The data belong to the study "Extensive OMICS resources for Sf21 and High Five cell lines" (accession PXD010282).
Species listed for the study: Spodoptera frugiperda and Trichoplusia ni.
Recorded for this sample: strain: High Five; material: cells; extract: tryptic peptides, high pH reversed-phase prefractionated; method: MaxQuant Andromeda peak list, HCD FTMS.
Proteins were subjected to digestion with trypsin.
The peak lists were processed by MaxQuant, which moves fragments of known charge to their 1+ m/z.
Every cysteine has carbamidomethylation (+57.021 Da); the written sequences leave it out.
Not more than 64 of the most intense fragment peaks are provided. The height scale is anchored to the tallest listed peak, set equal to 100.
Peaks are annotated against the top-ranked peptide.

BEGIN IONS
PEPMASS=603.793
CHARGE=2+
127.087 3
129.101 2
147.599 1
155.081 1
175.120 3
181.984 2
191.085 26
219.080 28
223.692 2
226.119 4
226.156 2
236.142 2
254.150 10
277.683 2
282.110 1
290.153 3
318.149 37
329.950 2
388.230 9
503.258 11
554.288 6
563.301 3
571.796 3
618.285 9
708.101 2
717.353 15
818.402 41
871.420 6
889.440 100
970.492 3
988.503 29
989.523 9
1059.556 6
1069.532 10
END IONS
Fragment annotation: 175.120 (y1); 388.230 (y3); 503.258 (y4); 618.285 (y5); 717.353 (y6); 818.402 (y7); 889.440 (y8); 988.503 (y9); 219.080 (b2); 318.149 (b3); 970.492 (y9-H2O); 155.081 (b2-CH4SO); 254.150 (b3-CH4SO); 191.085 (a2); 290.153 (a3); 571.796 (parent-CH4SO++)
Peptide candidates:
1. M(ox)AVATVDDNVR, probability 99%
Modified residues: oxidation on M1; Bond coverage: 8 of 10; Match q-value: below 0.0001; Precursor neutral mass: 1205.571 Da